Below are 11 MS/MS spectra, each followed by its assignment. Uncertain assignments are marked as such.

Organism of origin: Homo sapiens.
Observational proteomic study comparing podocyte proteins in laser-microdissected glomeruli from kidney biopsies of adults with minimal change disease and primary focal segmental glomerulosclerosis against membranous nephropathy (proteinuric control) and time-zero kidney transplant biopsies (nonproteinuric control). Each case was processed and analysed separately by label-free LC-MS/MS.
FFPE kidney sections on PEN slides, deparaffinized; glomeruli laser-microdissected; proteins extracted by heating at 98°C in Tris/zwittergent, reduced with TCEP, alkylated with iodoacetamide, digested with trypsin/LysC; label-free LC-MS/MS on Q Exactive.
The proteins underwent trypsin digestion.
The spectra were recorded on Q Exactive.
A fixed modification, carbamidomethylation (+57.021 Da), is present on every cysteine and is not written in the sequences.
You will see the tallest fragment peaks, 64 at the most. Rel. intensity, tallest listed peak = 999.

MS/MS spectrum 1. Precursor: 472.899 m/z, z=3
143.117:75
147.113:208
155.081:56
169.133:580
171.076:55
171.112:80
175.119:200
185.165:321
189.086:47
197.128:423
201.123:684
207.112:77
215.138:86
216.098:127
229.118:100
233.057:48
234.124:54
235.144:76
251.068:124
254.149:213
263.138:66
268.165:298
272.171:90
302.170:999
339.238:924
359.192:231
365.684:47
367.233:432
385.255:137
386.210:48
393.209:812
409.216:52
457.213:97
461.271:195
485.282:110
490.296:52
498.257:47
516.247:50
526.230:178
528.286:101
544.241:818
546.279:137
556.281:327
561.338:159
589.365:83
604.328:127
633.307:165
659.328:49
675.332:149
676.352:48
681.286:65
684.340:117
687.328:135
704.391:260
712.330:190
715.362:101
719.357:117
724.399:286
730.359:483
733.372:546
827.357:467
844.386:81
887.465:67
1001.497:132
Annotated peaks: {"y6": 730.359, "b5": 556.281, "y1": 175.119, "y5": 633.307, "y4": 546.279, "b6": 687.328, "a5": 528.286, "b4": 457.213, "y3": 409.216, "a6": 659.328, "y6++": 365.684}
Top candidate: QRN(+0.98)GVMPSHFSR 85%

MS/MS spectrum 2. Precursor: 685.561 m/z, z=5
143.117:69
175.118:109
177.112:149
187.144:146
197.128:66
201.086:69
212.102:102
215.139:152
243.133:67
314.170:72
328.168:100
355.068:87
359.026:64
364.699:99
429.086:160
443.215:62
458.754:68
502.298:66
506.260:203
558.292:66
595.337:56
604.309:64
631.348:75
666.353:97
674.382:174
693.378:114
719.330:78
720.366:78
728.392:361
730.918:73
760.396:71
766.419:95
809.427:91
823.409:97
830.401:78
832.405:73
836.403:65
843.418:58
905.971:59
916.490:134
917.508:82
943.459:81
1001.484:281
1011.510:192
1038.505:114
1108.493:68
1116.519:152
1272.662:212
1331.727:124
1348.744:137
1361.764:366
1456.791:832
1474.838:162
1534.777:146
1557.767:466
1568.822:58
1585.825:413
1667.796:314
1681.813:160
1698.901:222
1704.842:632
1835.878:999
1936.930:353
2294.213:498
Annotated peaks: {"y12++": 674.382, "b16": 1681.813, "b15": 1534.777, "y1": 175.118, "b16-H2O++": 832.405, "y13++": 730.918, "y10++": 595.337}
Top candidate: K(+14.02)VADALTNAVAHVDDM(+15.99)PNALSALSDLHAHKLR 35%

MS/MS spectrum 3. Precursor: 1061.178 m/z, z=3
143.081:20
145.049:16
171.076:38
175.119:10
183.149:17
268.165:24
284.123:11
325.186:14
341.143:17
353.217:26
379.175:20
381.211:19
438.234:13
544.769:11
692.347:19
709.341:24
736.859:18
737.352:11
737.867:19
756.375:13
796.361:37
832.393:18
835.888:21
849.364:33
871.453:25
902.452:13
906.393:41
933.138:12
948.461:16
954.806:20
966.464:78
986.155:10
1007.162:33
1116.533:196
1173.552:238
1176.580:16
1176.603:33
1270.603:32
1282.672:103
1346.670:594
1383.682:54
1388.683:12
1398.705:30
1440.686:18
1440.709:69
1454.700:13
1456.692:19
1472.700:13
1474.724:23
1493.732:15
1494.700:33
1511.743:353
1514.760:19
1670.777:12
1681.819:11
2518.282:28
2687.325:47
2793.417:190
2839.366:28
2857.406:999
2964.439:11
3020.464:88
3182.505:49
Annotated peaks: {"b14": 1511.743, "y10": 1383.682, "b14-NH3": 1494.700, "y9": 1270.603, "y10++": 692.347, "b16-H2O++": 832.393, "y15++": 948.461, "b14-H2O": 1493.732, "b14++": 756.375, "b16": 1681.819, "y1": 175.119}
Top candidate: TDPPIIEGNM(+15.99)EAARAVDLIPWMEYEFR as its M+2 isotope 25%; or TDP(+15.99)PIIEGNMEAARAVDLIPWMEYEFR as its M+2 isotope 10%; or TDPP(+15.99)IIEGNMEAARAVDLIPWMEYEFR as its M+2 isotope 10%
Too few site-determining ions to place the modification firmly.

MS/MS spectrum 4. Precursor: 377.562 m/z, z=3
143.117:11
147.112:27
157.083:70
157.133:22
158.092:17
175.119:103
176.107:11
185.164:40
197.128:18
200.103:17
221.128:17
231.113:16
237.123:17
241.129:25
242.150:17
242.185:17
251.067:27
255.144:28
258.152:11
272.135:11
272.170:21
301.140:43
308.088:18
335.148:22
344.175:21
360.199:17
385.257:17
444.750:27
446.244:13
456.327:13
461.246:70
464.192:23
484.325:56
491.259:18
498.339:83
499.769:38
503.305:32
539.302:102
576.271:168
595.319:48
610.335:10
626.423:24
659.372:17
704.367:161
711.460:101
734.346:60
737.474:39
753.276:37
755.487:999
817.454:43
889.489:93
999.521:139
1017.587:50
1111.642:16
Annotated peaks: none made
Top candidate: unknown

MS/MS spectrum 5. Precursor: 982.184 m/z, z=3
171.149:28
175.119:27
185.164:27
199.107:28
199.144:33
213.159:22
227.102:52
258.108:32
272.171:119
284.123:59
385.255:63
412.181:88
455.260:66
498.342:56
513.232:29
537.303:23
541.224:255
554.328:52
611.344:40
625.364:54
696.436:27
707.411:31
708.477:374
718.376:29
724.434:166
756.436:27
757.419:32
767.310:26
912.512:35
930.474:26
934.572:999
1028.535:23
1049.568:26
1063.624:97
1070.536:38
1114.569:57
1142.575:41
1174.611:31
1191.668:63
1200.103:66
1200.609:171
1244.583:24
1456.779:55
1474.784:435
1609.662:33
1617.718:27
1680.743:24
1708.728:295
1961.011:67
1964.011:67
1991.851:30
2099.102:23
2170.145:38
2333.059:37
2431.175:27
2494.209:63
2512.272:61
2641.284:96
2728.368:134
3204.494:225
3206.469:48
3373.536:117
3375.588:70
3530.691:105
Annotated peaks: {"y2": 272.171, "y25": 2512.272, "y7": 757.419, "y1": 175.119, "b8": 930.474, "y10": 1028.535}
Top candidate: YRIPADVDPLTITSSLSSDGVLTVN(+0.98)GPR 15%; or YRIPADVDPLTITSSLSSDGVLTVNGPR as its M+1 isotope 10%

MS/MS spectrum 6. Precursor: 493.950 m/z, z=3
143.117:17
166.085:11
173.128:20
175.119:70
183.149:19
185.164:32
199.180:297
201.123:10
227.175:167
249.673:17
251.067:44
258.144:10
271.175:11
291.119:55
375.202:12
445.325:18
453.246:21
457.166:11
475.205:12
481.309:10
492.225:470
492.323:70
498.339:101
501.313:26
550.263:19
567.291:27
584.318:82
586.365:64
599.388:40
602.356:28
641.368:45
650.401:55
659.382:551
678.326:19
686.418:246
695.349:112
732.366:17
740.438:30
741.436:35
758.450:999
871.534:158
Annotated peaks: {"y6": 686.418, "b5": 695.349, "y4": 498.339, "y1": 175.119, "y5": 599.388, "b4": 567.291, "b3": 453.246, "b4-NH3": 550.263, "b5-NH3": 678.326, "y4++": 249.673, "y2-NH3": 271.175, "y4-NH3": 481.309}
Top candidate: K(+14.02)FYNQVSTPLLR 90%

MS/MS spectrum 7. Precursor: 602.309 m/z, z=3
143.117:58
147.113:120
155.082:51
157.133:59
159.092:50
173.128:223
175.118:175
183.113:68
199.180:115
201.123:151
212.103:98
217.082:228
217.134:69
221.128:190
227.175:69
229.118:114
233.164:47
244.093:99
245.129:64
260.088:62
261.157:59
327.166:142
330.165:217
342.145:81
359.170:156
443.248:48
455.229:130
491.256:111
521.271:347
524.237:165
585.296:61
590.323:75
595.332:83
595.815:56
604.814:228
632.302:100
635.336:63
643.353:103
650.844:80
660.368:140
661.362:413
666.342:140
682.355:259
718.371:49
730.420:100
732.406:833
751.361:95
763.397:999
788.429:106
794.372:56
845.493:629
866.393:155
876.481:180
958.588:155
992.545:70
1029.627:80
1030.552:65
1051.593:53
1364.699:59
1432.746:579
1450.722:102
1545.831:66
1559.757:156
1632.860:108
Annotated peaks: {"b14-H2O++": 763.397, "y12": 1432.746, "y8": 958.588, "y1": 147.113, "y14": 1632.860, "y10++": 595.332, "y11-NH3++": 650.844, "y9": 1029.627, "y13": 1545.831, "b3": 260.088}
Top candidate: GDSIDQCALIQSIK(+14.02)DK 70%; or GDSIDQCALIQSIKD(+14.02)K 10%
Too few site-determining ions to place the modification firmly.

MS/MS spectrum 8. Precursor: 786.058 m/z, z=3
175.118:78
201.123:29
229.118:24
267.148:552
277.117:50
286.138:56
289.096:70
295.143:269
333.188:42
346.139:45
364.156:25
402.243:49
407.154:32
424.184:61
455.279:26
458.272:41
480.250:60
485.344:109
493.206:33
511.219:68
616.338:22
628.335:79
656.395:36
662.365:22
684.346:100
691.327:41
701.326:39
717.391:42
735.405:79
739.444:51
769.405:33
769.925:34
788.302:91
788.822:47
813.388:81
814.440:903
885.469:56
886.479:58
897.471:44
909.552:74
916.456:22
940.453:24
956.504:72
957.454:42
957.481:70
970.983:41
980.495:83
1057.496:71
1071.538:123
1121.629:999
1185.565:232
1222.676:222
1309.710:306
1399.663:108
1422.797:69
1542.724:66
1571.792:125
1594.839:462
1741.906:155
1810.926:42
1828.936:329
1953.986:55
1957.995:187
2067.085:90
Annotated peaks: {"y7": 814.440, "b10": 1185.565, "y10": 1071.538, "b12": 1399.663, "y19": 2067.085, "y1": 175.118, "y9": 956.504, "b2": 289.096, "y8 M+1": 886.479, "y8": 885.469, "LGD internal": 286.138, "y18": 1953.986, "y3": 402.243, "y6": 717.391, "b8": 957.454, "b12-H2O++": 691.327, "y5": 616.338}
Top candidate: CQLGDRLNVEVDAAPTVDLNR as its M+1 isotope 85%

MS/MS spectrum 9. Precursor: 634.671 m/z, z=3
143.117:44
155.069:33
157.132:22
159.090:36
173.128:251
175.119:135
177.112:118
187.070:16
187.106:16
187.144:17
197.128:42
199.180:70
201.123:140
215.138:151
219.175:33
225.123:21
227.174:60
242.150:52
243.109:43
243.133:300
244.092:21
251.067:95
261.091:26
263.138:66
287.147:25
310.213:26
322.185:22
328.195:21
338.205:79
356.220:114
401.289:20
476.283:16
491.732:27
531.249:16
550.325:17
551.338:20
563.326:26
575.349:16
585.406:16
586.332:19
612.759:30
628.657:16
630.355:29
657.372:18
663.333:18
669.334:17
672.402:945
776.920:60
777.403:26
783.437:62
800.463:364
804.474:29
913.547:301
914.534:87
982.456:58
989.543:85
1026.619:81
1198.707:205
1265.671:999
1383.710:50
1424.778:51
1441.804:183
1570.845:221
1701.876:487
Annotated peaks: {"y14": 1701.876, "a2": 173.128, "y13": 1570.845, "y10": 1198.707, "y12": 1441.804, "b2": 201.123, "y1": 175.119, "y13-H2O++": 776.920, "y12-NH3": 1424.778, "y13-NH3++": 777.403, "y3": 401.289, "y11++": 657.372, "y9++": 550.325, "y5": 585.406}
Top candidate: SLMEQDVK(+14.02)ENEALLLR 65%; or SLMEQDVKENE(+14.02)ALLLR 10%; or SLMEQDVKE(+14.02)NEALLLR 10%
Too few site-determining ions to place the modification firmly.

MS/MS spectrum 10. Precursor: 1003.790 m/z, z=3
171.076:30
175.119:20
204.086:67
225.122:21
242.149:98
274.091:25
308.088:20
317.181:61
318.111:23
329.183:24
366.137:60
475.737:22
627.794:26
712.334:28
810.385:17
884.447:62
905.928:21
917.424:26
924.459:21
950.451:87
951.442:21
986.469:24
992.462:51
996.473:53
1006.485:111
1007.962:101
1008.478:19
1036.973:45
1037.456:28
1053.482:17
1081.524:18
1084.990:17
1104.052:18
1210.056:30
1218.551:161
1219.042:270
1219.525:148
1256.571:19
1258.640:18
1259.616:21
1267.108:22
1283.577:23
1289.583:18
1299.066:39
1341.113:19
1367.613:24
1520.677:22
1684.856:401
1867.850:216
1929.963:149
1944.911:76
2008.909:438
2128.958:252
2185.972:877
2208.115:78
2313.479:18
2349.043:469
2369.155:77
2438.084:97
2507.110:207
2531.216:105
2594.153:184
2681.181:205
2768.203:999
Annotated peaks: {"y29": 2768.203, "y23": 2185.972, "y24": 2349.043, "y22": 2128.958, "y19": 1867.850, "y26": 2507.110, "y28": 2681.181, "y27": 2594.153, "y25++": 1218.551, "y20++": 1007.962, "b2": 242.149, "b3": 329.183, "b29++": 1367.613, "b2-NH3": 225.122, "y18++": 905.928, "y1": 175.119, "b14": 1256.571, "y28++": 1341.113, "y7": 810.385, "y23-NH3++": 1084.990}
Top candidate: LQSSSASYGGGFGGGSCQLGGGR(+14.02)GVSTCSTR 75%

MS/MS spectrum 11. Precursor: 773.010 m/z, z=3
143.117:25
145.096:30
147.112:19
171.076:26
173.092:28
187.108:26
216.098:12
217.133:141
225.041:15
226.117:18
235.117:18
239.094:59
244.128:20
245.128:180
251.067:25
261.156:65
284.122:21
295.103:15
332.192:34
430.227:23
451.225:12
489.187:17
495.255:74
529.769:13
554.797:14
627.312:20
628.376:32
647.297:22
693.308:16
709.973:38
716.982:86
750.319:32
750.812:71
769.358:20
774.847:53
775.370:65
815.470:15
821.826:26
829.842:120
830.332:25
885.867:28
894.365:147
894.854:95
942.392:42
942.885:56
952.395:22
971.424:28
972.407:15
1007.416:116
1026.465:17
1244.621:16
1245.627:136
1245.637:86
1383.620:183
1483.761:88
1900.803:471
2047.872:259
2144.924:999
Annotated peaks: {"y18": 2144.924, "y16": 1900.803, "y17": 2047.872, "y12": 1383.620, "PF internal": 245.128, "y15++": 894.365, "PF-CO internal": 217.133, "y14++": 829.842, "y4": 495.255, "y2": 261.156, "y16-NH3++": 942.392, "y3": 332.192, "a2": 145.096, "b2": 173.092, "y2-NH3": 244.128, "y1": 147.112}
Top candidate: ATPFIECN(+0.98)GGRGTCHYYANK 98%